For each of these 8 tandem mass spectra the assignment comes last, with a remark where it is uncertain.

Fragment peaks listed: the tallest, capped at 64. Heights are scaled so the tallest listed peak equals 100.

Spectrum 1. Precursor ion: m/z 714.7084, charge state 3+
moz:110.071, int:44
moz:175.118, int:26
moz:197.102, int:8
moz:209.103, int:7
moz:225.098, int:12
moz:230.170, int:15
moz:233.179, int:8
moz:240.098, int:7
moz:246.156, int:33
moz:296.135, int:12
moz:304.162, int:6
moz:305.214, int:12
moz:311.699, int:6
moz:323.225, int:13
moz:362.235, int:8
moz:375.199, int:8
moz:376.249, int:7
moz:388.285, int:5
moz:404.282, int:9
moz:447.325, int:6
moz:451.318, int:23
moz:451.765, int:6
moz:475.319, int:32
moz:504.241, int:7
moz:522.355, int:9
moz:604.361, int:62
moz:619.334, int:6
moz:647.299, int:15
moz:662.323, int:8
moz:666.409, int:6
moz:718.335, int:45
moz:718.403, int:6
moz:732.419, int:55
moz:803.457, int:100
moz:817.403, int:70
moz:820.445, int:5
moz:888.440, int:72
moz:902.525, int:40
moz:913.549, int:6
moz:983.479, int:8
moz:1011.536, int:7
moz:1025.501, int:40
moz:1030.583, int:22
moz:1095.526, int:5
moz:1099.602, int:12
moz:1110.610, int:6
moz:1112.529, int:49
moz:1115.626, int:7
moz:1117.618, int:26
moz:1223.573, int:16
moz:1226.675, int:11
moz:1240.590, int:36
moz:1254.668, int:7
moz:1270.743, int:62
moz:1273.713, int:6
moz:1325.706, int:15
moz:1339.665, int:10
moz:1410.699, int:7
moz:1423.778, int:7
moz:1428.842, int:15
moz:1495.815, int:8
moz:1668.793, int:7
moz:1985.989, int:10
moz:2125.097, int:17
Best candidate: (tmtpro)-GIEQAVQSHAVAE(me)EEAR
Confidence: 85%
Alternatives: other 15%
Bonds covered: 16 of 16 | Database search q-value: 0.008 | Observed mass: 2141.103 Da
Marked peaks:
* 175.118 = y1
* 246.156 = y2
* 375.199 = y3
* 504.241 = y4
* 647.299 = y5
* 718.335 = y6
* 817.403 = y7
* 888.440 = y8
* 1025.501 = y9
* 1112.529 = y10
* 1240.590 = y11
* 1339.665 = y12
* 1410.699 = y13
* 362.235 = b1
* 475.319 = b2
* 604.361 = b3
* 732.419 = b4
* 803.457 = b5
* 902.525 = b6
* 1030.583 = b7
* 1117.618 = b8
* 1254.668 = b9
* 1325.706 = b10
* 1495.815 = b12
* 1223.573 = y11-NH3
* 1099.602 = b8-H2O
* 447.325 = a2
* 1226.675 = a9
* 197.102 = int SH-CO
* 209.103 = int HA
* 225.098 = int SH
* 296.135 = int SHA
* 110.071 = immonium H
* 305.214 = tag ion

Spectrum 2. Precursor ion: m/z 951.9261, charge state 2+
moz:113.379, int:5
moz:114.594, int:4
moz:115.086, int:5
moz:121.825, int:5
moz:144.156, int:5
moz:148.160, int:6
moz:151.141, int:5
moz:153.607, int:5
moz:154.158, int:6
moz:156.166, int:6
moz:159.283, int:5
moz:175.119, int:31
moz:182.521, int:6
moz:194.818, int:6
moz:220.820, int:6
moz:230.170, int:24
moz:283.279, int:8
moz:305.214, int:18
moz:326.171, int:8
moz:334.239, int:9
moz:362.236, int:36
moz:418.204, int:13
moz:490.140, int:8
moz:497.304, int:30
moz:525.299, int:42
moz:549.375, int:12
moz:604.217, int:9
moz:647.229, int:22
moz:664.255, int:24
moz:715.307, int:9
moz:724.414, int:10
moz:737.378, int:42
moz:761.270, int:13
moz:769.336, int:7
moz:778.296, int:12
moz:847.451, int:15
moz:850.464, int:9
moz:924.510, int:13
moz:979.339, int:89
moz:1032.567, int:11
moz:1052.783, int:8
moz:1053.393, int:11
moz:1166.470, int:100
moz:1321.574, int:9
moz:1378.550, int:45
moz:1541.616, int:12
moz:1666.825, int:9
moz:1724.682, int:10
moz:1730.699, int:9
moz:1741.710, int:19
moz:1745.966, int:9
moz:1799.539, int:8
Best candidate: [+304.2071]-GYPDIGW[+31.9898]NPC[+45.9877]GGER
Confidence: 40%
Alternatives: other 60%
Observed mass: 1901.838 Da
Marked peaks:
* 175.119 = y1
* 418.204 = y4
* 664.255 = y6
* 778.296 = y7
* 1053.393 = y9
* 1166.470 = y10
* 1378.550 = y12
* 1541.616 = y13
* 362.236 = b1
* 525.299 = b2
* 737.378 = b4
* 850.464 = b5
* 647.229 = y6-NH3
* 761.270 = y7-NH3
* 979.339 = y8-NH3
* 334.239 = a1
* 497.304 = a2
* 326.171 = int PDI
* 490.140 = int PC[+45.9877]GGE
* 715.307 = int PDIGW[+31.9898]N
* 305.214 = tag ion

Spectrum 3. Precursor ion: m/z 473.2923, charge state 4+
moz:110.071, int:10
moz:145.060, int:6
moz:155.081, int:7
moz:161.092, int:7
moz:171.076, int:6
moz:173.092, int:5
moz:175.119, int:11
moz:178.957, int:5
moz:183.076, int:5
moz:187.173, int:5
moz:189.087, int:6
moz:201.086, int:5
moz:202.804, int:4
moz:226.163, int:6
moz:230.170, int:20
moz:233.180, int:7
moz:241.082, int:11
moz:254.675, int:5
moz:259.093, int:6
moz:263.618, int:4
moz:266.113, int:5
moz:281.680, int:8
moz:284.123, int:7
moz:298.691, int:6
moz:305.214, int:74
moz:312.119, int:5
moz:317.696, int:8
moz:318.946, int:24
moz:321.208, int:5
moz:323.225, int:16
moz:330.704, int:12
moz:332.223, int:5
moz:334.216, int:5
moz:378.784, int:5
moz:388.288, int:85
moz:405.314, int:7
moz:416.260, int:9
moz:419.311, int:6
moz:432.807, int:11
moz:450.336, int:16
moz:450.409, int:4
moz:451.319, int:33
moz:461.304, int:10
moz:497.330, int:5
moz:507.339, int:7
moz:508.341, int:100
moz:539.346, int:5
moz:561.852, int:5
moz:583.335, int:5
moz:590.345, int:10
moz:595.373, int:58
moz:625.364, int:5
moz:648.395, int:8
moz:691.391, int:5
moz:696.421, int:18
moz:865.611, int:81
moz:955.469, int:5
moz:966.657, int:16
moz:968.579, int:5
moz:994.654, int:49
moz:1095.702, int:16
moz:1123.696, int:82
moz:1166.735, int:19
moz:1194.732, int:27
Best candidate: K(tmtpro)K(tmtpro)EEATSGK(tmtpro)
Confidence: 90%
Alternatives: none found
Bonds covered: 7 of 8 | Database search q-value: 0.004 | Observed mass: 1889.140 Da
Marked peaks:
* 451.319 = y1
* 226.163 = y1++
* 508.341 = y2
* 254.675 = y2++
* 595.373 = y3
* 696.421 = y4
* 865.611 = b2
* 994.654 = b3
* 332.223 = b3+++
* 1123.696 = b4
* 1194.732 = b5
* 648.395 = b6++
* 405.314 = a1
* 966.657 = a3
* 1095.702 = a4
* 1166.735 = a5
* 145.060 = int SG
* 155.081 = int AT-H2O
* 161.092 = int TS-CO
* 171.076 = int TS-H2O
* 173.092 = int AT
* 183.076 = int EA-H2O
* 189.087 = int TS
* 201.086 = int EA
* 241.082 = int EE-H2O
* 259.093 = int EE
* 691.391 = int K(tmtpro)EE
* 305.214 = tag ion

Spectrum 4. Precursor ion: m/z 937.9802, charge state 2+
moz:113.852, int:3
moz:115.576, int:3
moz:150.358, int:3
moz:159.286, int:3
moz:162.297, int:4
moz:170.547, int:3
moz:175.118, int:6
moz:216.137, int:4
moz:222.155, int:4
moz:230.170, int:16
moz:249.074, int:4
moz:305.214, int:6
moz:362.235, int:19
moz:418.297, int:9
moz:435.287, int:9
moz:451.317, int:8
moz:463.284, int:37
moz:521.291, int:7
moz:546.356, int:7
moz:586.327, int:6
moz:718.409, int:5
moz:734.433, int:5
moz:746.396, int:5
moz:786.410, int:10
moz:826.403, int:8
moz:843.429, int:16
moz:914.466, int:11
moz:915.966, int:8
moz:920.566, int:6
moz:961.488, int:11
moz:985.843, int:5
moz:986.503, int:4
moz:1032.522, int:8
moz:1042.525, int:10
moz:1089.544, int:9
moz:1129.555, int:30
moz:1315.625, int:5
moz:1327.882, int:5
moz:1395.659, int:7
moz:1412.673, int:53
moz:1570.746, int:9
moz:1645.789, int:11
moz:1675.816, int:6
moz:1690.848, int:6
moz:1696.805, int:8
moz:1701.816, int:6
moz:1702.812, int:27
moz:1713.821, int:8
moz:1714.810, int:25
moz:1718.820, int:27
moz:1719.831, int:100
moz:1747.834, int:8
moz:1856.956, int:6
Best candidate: (tmtpro)-GTPGESGAAGP(ox)SGPIGSR
Confidence: 70%
Alternatives: (tmtpro)-GTPGESGAAGPSGP(ox)IGSR 5%; other 25%
Localization is not certain.
Observed mass: 1873.946 Da
Marked peaks, taking the likeliest candidate:
* 175.118 = y1
* 586.327 = y6
* 786.410 = y8
* 843.429 = y9
* 914.466 = y10
* 1042.525 = y12
* 1129.555 = y13
* 1315.625 = y15
* 1412.673 = y16
* 362.235 = b1
* 463.284 = b2
* 746.396 = b5
* 961.488 = b8
* 1032.522 = b9
* 1089.544 = b10
* 826.403 = y9-NH3
* 435.287 = a2
* 305.214 = tag ion

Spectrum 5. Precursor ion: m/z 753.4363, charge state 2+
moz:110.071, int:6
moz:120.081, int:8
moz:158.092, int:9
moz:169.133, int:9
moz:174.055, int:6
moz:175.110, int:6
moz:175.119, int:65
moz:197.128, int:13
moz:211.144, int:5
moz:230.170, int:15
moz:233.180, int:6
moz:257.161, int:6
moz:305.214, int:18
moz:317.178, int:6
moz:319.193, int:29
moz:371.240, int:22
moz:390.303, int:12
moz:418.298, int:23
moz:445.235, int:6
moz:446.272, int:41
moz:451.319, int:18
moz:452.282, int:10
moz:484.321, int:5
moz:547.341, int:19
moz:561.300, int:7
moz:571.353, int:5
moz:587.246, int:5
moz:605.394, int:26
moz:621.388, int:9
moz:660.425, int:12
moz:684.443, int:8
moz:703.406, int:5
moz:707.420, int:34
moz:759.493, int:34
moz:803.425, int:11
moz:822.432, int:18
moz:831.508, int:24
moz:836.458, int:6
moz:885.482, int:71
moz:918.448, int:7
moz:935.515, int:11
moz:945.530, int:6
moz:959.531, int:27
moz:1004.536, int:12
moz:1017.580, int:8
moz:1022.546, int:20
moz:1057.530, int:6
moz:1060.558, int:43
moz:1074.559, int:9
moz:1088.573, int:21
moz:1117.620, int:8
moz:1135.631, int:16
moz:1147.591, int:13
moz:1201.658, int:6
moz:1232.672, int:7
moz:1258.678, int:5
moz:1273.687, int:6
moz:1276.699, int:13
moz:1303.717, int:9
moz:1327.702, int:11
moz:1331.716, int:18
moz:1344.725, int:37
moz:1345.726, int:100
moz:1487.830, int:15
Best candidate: (tmtpro)-LEGW(diox)LSLPVR
Confidence: 90%
Alternatives: none found
Bonds covered: 7 of 9 | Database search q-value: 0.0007 | Observed mass: 1504.858 Da
Marked peaks:
* 175.119 = y1
* 371.240 = y3
* 484.321 = y4
* 571.353 = y5
* 684.443 = y6
* 959.531 = y8
* 1088.573 = y9
* 418.298 = b1
* 547.341 = b2
* 822.432 = b4
* 935.515 = b5
* 1022.546 = b6
* 1135.631 = b7
* 158.092 = y1-NH3
* 257.161 = y2-NH3
* 885.482 = y7-NH3
* 1004.536 = b6-H2O
* 1117.620 = b7-H2O
* 390.303 = a1
* 305.214 = tag ion

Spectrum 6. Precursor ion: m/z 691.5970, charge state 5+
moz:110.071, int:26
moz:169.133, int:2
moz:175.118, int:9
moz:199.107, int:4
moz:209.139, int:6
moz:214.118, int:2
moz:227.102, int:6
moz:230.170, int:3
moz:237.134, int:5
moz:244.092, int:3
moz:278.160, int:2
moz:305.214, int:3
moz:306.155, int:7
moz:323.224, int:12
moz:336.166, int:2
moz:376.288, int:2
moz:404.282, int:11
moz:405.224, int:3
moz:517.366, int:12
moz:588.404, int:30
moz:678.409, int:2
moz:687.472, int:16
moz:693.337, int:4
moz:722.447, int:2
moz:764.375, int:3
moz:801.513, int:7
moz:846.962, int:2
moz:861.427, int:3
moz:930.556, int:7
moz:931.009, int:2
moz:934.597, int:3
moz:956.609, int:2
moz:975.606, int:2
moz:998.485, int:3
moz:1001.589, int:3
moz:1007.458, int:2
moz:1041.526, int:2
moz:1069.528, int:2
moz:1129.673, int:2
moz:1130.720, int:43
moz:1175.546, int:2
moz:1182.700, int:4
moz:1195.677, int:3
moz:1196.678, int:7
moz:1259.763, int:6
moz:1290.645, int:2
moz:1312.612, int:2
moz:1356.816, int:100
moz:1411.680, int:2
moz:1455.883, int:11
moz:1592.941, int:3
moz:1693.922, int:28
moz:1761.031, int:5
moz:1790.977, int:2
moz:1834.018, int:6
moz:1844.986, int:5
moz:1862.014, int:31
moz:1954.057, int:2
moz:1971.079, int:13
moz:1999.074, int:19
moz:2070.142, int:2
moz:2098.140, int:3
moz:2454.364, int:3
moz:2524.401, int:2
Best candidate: (tmtpro)-FRVLAVNEAGESDPAHVPEPVLVK(tmtpro)DR isolated at M+1
Confidence: 85%
Alternatives: (tmtpro)-FRVLAVN(deam)EAGESDPAHVPEPVLVK(tmtpro)DR 5%
A deamidated peptide is hard to tell from a heavier isotope of the unmodified one.
Bonds covered: 9 of 25 | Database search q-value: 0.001 | Observed mass: 3452.949 Da (M+1 peak)
Marked peaks, taking the likeliest candidate:
* 175.118 = y1
* 722.447 = y3
* 934.597 = y5
* 1130.720 = y7
* 1259.763 = y8
* 1356.816 = y9
* 1455.883 = y10
* 1592.941 = y11
* 1761.031 = y13
* 199.107 = int PE-CO
* 209.139 = int HV-CO
* 214.118 = int VN
* 227.102 = int PE
* 237.134 = int HV
* 244.092 = int NE
* 306.155 = int PAH
* 405.224 = int PAHV
* 956.609 = int PVLVK(tmtpro)D
* 110.071 = immonium H
* 305.214 = tag ion

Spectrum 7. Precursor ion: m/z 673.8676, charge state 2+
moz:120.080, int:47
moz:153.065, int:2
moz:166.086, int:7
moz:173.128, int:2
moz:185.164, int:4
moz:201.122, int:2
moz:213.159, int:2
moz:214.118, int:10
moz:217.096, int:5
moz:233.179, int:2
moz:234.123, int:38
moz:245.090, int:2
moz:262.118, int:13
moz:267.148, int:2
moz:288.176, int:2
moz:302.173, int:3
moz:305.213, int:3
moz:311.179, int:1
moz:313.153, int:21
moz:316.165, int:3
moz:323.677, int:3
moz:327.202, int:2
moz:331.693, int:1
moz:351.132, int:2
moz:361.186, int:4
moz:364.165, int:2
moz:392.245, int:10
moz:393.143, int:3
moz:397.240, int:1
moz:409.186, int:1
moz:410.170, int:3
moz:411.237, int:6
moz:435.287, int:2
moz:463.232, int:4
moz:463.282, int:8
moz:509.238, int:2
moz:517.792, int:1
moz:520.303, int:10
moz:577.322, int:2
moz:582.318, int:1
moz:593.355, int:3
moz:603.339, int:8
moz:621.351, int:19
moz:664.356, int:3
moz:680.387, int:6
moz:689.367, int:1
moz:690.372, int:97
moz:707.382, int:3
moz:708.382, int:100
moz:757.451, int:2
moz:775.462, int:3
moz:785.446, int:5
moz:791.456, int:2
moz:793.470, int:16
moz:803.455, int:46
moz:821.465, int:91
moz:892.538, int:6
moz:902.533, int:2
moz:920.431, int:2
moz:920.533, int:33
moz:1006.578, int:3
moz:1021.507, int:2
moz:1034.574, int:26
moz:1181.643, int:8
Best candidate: (tmtpro)-SAGTSLVNFF
Confidence: 99%
Alternatives: none found
Bonds covered: 9 of 9 | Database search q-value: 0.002 | Observed mass: 1345.721 Da
Marked peaks:
* 166.086 = y1
* 313.153 = y2
* 392.245 = b1
* 463.282 = b2
* 520.303 = b3
* 621.351 = b4
* 708.382 = b5
* 821.465 = b6
* 920.533 = b7
* 1034.574 = b8
* 1181.643 = b9
* 409.186 = y3-H2O
* 410.170 = y3-NH3
* 509.238 = y4-NH3
* 603.339 = b4-H2O
* 690.372 = b5-H2O
* 803.455 = b6-H2O
* 435.287 = a2
* 593.355 = a4
* 680.387 = a5
* 793.470 = a6
* 892.538 = a7
* 1006.578 = a8
* 173.128 = int SL-CO
* 185.164 = int LV-CO
* 201.122 = int SL
* 213.159 = int LV
* 214.118 = int VN
* 234.123 = int NF-CO
* 262.118 = int NF
* 327.202 = int LVN
* 361.186 = int VNF
* 120.080 = immonium F
* 305.213 = tag ion

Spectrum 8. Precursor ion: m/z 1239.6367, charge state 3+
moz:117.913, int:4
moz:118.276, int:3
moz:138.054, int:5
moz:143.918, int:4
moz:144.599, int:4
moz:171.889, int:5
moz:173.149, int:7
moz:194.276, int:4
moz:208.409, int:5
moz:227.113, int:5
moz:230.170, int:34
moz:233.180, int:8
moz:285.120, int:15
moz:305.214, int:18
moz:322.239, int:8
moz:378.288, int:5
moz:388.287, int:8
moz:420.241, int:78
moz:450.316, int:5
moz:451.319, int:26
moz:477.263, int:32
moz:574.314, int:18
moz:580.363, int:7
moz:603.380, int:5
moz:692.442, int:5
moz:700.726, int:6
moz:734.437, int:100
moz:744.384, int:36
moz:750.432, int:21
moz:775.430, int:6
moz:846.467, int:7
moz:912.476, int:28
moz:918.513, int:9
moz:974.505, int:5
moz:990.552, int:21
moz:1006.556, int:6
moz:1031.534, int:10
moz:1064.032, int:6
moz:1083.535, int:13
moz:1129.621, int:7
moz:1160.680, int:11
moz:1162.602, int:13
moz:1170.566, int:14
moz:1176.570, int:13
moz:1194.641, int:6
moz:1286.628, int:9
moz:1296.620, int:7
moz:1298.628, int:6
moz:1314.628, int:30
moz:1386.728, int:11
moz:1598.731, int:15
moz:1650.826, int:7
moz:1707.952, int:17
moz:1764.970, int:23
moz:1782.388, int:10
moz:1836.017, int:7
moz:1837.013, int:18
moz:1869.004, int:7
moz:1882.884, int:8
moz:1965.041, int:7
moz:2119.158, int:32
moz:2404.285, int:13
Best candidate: (tmtpro)-DGPP(ox)GPAGNSGSP(ox)GNP(ox)GIAGP(ox)K(tmtpro)GDAGQPGEK(tmtpro)
Confidence: 70%
Alternatives: other 30%
Observed mass: 3715.888 Da
Marked peaks:
* 451.319 = y1
* 580.363 = y2
* 734.437 = y4
* 990.552 = y7
* 1162.602 = y9
* 1707.952 = y11
* 1764.970 = y12
* 1836.017 = y13
* 918.513 = y13++
* 2119.158 = y16
* 420.241 = b1
* 477.263 = b2
* 574.314 = b3
* 744.384 = b5
* 912.476 = b7
* 1083.535 = b9
* 1170.566 = b10
* 1314.628 = b12
* 1598.731 = b15
* 1296.620 = b12-H2O
* 1286.628 = a12
* 285.120 = int P(ox)GN
* 603.380 = int GP(ox)K(tmtpro)
* 846.467 = int P(ox)K(tmtpro)GDAG
* 305.214 = tag ion

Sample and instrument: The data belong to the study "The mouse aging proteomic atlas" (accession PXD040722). The sample was prepared from Mus musculus. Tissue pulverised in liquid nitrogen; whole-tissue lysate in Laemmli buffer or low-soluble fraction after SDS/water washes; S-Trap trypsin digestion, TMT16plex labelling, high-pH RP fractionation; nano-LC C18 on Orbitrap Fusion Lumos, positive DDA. Proteins were subjected to digestion with trypsin. MS used: Orbitrap Fusion Lumos.